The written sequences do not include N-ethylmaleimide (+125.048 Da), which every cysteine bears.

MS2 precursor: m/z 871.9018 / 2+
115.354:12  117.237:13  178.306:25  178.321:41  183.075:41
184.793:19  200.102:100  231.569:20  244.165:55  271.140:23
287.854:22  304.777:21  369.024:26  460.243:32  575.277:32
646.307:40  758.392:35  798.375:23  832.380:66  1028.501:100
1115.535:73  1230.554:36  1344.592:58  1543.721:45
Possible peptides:
1. AQAQNDSPVWADSEPK, probability 99%
Modifications: none
Calculated monoisotopic mass: 1741.7907 Da
Precursor error: -1.0 ppm
Backbone bonds with an ion: 11 of 15
Source protein: BY PROTMAP: gi|472581858|gb|EMS19573.1| cytochrome b mrna processing protein, CBP4 [Rhodosporidium toruloides NP11] gi|647402597|emb|CDR48830.1| RHTO0S20e02300g1_1 [Rhodosporidium toruloides] (FGENESH: predicted gene_15.98, A0A0K3CUK6)
Protein's organism: Rhodotorula toruloides
Residues the ladder does not order: A1-Q2, P8-V9, S13-E14, P15-K16
Peak labels: [(183.075, "b2-17"), (200.102, "b2"), (244.165, "y2"), (271.140, "b3"), (460.243, "y4"), (575.277, "y5"), (646.307, "y6"), (832.380, "y7"), (1028.501, "y9"), (1115.535, "y10"), (1230.554, "y11"), (1344.592, "y12"), (1543.721, "y14")]

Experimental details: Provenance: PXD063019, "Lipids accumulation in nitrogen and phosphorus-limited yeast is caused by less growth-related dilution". The study's record names Yarrowia lipolytica and Rhodotorula toruloides. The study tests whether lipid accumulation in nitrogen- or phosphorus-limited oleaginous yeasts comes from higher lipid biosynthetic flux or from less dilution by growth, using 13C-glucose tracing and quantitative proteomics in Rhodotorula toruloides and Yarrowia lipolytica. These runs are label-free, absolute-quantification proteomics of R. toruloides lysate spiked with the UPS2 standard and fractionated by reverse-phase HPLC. Sample conditions: strain: IFO0880; material: cells; method: label-free data-dependent acquisition, Orbitrap Fusion Lumos. Digested with trypsin. MS/MS fragmentation: HCD.